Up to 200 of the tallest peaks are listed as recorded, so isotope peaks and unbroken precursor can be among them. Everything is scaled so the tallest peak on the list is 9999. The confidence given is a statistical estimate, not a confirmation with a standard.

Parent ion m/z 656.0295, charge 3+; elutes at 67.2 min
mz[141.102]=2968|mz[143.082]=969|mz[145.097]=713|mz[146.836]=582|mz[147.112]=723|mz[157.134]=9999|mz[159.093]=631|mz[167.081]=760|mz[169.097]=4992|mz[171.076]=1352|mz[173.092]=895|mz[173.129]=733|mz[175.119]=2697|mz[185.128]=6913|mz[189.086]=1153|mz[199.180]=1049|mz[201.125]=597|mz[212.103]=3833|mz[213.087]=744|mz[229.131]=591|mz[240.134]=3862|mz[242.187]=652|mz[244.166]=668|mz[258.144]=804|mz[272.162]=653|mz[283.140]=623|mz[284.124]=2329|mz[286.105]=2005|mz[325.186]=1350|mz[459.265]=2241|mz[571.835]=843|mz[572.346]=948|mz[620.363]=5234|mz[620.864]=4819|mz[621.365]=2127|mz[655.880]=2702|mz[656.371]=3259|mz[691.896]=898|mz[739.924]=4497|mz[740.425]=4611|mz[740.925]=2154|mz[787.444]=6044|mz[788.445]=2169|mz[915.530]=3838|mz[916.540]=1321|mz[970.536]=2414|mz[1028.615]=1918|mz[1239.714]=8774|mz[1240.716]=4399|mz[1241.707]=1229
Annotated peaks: 175.119 is y1, 459.265 is y5, 572.346 is y6, 787.444 is y8, 915.530 is y9, 1028.615 is y10, 571.835 is y11^2, 1239.714 is y12, 620.363 is y12^2, 739.924 is y15^2, 185.128 is b2, 272.162 is b3, 229.131 is y2-NH3, 157.134 is a2, 244.166 is a3, 141.102 is internal PA-CO, 143.082 is internal AA, 169.097 is internal PA, 171.076 is internal ST-H2O, 173.129 is internal LS-CO, 189.086 is internal ST, 201.125 is internal LS, 212.103 is internal PN, 213.087 is internal DP, 240.134 is internal PAA, 242.187 is internal LK, 283.140 is internal APN, 284.124 is internal DPA, 325.186 is internal PNL, 620.864 is y12^2+i, 621.365 is y12^2+2i, 740.425 is y15^2+i, 740.925 is y15^2+2i, 788.445 is y8+i, 916.540 is y9+i, 1240.716 is y12+i
Peptide: ALSTDPAAPNLKSQLAAAAR
How sure: 0.99
Close rivals: none in contention
Mods: none
Formula: C84H144N26O28
Explained intensity: 85%
Bonds covered: 11 of 19
Protein: Talin 1 (TLN1, A0A9L0T6A2)
Protein positions: 1321-1340
Protein's organism: Equus caballus
Precursor neutral mass: 1965.067 Da

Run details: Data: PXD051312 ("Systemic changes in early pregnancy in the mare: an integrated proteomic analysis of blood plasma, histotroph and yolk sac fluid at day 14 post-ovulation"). Taxonomy: Equus caballus. The enzyme used for digestion was trypsin. MS/MS fragmentation: HCD.